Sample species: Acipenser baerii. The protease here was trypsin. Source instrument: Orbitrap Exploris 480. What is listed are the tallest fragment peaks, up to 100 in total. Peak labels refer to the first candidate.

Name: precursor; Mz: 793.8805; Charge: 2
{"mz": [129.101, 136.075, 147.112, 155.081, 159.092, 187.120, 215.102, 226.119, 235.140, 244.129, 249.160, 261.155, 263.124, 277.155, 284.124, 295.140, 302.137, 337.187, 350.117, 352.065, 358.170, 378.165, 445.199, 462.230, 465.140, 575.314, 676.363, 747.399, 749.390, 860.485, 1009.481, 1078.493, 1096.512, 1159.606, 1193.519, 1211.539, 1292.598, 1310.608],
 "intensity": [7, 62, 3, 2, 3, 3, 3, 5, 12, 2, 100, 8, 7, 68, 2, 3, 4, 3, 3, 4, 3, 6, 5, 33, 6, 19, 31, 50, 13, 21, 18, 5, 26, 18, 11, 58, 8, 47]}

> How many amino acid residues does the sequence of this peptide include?
Residues: 14.

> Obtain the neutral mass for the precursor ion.
1585.746 Da, where the mass equals 2 times (m/z − 1.00728).

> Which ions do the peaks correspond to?
y1 +K: 147.11
y2 +N: 261.16
y4 +SN: 462.23
y5 +L: 575.31
y6 +T: 676.36
y7 +A: 747.40
y8 +I: 860.49
y9 +C[Methylthio]: 1009.48
y10 +S: 1096.51
y11 +D: 1211.54
y12 +V: 1310.61
b2 +LY: 277.16
y1-H2O: 129.10
y2-NH3: 244.13
y3-NH3: 358.17
y4-NH3: 445.20
y10-H2O: 1078.49
y11-H2O: 1193.52
y12-H2O: 1292.60
a2: 249.16
int VD: 215.10
int VDS-H2O: 284.12
int VDS: 302.14
int SC[Methylthio]I: 350.12
int DSC[Methylthio]: 352.07
int YVD: 378.17
Imm-Y: 136.08

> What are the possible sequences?
LYVDSC[Methylthio]IATLSNNK
Probability: 99%

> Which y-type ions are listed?
y1, y2, y4, y5, y6, y7, y8, y9, y10, y11 and y12.

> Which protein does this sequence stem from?
Zona pellucida sperm-binding protein 3 (ZP3, A0AAD8FWR2, Acipenser oxyrinchus), residues 247 to 260.

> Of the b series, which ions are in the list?
b2.

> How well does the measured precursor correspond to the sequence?
A theoretical m/z of 793.8813 puts the error at -1.0 ppm.